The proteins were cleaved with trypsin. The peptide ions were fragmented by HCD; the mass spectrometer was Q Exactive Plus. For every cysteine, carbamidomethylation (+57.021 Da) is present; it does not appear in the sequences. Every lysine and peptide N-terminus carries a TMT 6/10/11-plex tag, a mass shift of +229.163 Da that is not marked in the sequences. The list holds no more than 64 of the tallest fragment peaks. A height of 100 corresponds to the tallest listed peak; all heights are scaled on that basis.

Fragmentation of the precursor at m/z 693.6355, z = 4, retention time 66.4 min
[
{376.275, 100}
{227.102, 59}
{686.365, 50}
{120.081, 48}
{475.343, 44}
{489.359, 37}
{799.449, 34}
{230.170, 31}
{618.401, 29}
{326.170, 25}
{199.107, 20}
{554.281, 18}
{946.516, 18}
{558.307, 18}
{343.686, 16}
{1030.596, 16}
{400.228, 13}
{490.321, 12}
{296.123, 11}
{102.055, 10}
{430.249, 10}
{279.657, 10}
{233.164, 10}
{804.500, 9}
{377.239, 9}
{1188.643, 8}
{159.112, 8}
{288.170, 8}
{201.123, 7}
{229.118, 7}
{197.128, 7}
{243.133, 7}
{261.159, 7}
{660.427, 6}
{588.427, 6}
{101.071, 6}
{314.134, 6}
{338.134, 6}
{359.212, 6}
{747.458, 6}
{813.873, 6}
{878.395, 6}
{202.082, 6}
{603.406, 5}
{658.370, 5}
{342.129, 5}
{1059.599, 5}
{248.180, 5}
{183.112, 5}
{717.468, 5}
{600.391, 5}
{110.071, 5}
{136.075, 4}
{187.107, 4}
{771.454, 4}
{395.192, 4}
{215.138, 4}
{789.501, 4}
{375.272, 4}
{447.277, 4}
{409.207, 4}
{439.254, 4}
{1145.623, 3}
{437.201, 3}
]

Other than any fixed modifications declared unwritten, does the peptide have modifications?
Negative.

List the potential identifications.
{"EAQQLFLEPEVLDPESVELK": "90%"}

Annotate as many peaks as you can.
y1 (376.275), internal-EP (227.102), b4 (686.365), immonium F (120.081), y2 (489.359), b5 (799.449), whole tag (230.170), y3 (618.401), internal-PEV (326.170), internal-EP-CO (199.107), internal-PEVLD (554.281), b6 (946.516), b3 (558.307), y7 (1030.596), internal-PES-H2O (296.123), immonium E (102.055), b2 (430.249), internal-LF-CO (233.164), y5 (804.500), b8 (1188.643), internal-SV-CO (159.112), internal-EV-CO (201.123), internal-EV (229.118), internal-LE (243.133), internal-LF (261.159), immonium Q (101.071), internal-PES (314.134), b1 (359.212), a4 (658.370), internal-DPE (342.129), b7 (1059.599), y4 (717.468), y3-H2O (600.391), internal-SV (187.107), a5 (771.454), internal-LE-CO (215.138), internal-PEVL (439.254), y8 (1145.623)

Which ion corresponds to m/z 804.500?
Ion y5 is the peak at m/z 804.500: the last 5 residues (SVELK), charge 1+.

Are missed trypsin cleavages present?
Zero missed sites.

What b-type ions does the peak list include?
b1, b2, b3, b4, b5, b6, b7 and b8.